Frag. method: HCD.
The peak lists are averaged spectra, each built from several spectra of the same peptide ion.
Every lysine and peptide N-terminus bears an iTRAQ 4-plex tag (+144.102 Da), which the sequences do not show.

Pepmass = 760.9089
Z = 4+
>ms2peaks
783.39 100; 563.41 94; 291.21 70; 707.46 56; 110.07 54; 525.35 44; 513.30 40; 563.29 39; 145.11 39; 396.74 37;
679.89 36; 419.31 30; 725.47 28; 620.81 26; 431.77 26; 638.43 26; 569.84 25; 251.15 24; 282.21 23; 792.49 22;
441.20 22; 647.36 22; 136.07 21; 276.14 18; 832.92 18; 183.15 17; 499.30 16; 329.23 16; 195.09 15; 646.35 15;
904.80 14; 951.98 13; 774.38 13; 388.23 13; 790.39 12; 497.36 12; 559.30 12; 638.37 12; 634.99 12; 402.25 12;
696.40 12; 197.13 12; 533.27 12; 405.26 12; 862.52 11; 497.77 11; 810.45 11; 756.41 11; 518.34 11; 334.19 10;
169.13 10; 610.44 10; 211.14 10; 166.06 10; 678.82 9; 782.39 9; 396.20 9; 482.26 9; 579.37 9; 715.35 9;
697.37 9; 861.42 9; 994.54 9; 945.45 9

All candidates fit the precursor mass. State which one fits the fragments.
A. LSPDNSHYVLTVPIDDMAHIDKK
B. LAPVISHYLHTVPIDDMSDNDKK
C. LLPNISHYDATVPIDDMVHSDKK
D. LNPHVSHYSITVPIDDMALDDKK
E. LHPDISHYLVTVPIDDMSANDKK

B

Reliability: 99%
Fragment assignments: y1 291.21; y2 563.41; y2^2 282.21; y4 792.49; y4^2 396.74; y6 994.54; y6^2 497.77; y7^2 563.29; y8^2 620.81; y11^2 783.39; y12^2 832.92; y14^2 951.98; y14^3 634.99; y21^3 904.80; b2 329.23; b4 525.35; b5 638.43; b6 725.47; b7 862.52; b7^2 431.77; b8^2 513.30; b9^2 569.84; b10^2 638.37; y4-NH3^2 388.23; y11-H2O^2 774.38; b6-H2O 707.46; b11-H2O^2 679.89; a4 497.36; a5 610.44; prec-H2O^4 756.41; internal PV-CO 169.13; internal PI-CO 183.15; internal PV 197.13; internal PI 211.14; internal LH 251.15; internal PIDD 441.20; internal PVISHY 697.37; imm(H) 110.07; imm(Y) 136.07; cleaved tag 145.11